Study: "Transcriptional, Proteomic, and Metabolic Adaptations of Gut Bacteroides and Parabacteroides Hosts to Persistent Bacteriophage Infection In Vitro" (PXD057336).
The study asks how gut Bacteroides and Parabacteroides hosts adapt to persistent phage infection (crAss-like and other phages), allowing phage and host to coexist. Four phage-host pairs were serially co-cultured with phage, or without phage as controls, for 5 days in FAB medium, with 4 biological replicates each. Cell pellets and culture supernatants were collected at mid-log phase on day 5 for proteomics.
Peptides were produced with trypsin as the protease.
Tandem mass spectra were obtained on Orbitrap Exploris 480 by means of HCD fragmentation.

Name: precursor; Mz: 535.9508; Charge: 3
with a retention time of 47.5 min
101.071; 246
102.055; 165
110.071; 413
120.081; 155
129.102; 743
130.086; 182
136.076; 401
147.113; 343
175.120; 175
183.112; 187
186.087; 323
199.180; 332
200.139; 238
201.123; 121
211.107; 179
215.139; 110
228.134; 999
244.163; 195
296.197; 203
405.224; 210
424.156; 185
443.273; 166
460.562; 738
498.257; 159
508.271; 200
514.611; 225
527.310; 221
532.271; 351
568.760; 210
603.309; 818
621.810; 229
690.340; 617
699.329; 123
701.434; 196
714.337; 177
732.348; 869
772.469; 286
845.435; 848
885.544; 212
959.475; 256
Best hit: LIHEEMERIPNPK (probable, 90%)
Modifications: none
Chemical formula: C70H116N20O21S
Theoretical neutral mass: 1604.8345 Da
Cleavages seen: 6 of 12
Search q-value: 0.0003
Order not shown by the fragments: E4-I9, P10-N11
Peak annotations:
101.071; 246 "n/a"
102.055; 165 "Imm-E"
110.071; 413 "Imm-H"
120.081; 155 "n/a"
129.102; 743 "y1-H2O+"
130.086; 182 "y1-NH3+"
136.076; 401 "n/a"
147.113; 343 "y1+"
175.120; 175 "n/a"
183.112; 187 "n/a"
186.087; 323 "n/a"
199.180; 332 "a2+"
200.139; 238 "n/a"
201.123; 121 "n/a"
211.107; 179 "n/a"
215.139; 110 "n/a"
228.134; 999 "y4++"
244.163; 195 "y2+"
296.197; 203 "n/a"
405.224; 210 "n/a"
424.156; 185 "n/a"
443.273; 166 "n/a"
460.562; 738 "y11+++"
498.257; 159 "y12+++"
508.271; 200 "n/a"
514.611; 225 "n/a"
527.310; 221 "n/a"
532.271; 351 "n/a"
568.760; 210 "n/a"
603.309; 818 "n/a"
621.810; 229 "y10++"
690.340; 617 "y11++"
699.329; 123 "n/a"
701.434; 196 "n/a"
714.337; 177 "n/a"
732.348; 869 "n/a"
772.469; 286 "n/a"
845.435; 848 "n/a"
885.544; 212 "n/a"
959.475; 256 "n/a"
Further peaks fit a co-eluting peptide: LNIEAGGGVDK/2 at m/z 536.78, with y6+ 532.271, y7+ 603.309, y8+ 732.348, y9+ 845.435, y10+ 959.475